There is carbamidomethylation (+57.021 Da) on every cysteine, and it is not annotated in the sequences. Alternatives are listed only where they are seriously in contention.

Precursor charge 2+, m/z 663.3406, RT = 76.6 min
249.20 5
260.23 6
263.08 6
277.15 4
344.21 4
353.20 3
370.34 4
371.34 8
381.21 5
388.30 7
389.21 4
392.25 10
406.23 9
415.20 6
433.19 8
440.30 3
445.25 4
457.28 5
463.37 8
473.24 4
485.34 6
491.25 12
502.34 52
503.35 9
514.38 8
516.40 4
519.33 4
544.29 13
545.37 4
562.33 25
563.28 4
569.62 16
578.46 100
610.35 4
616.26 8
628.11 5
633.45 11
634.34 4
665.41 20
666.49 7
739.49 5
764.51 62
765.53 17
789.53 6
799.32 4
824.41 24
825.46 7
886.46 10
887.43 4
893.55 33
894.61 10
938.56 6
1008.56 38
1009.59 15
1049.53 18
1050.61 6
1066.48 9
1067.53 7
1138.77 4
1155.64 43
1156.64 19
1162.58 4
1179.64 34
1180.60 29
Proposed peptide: AVFDEVYNQIK
Confidence: almost certain, 99%
Elemental formula: C61H92N14O19
Calculated monoisotopic mass: 1324.6663 Da
Bond coverage: 9 of 10
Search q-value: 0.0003
Species: Mesomycoplasma hyopneumoniae
Neutral mass: 1324.667 Da
Residues whose order the peaks leave open: A1-V2
Peak annotations: y2 at 260.23 | y3 at 388.30 | y4 at 502.34 | y5 at 665.41 | y6 at 764.51 | y7 at 893.55 | y8 at 1008.56 | y9 at 1155.64 | y9(2+) at 578.46 | b4 at 433.19 | b5 at 562.33 | b7 at 824.41 | b8 at 938.56 | b9 at 1066.48 | b10 at 1179.64 | y3-18 at 370.34 | y3-17 at 371.34 | y4-17 at 485.34 | b4-18 at 415.20 | b5-18 at 544.29 | b9-17 at 1049.53 | b10-17 at 1162.58 | y4 M+1 at 503.35 | b5-18 M+1 at 545.37 | b5 M+1 at 563.28 | y5 M+1 at 666.49 | y6 M+1 at 765.53 | b7 M+1 at 825.46 | y7 M+1 at 894.61 | y8 M+1 at 1009.59 | b9-17 M+1 at 1050.61 | b9 M+1 at 1067.53 | y9 M+1 at 1156.64 | b10 M+1 at 1180.60

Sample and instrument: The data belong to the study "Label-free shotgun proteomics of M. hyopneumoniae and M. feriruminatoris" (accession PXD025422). Species in the dataset: Mesomycoplasma hyopneumoniae 232 and Mycoplasma feriruminatoris. Recorded for this sample: strain: 232; material: cells; medium: Hayflick medium without glucose with 0.5% sodium pyruvate; time: 48 h growth. The proteins underwent trypsin digestion. Acquisition: CID on LTQ Orbitrap Velos. MS2 resolution: low (0.5 m/z tolerance).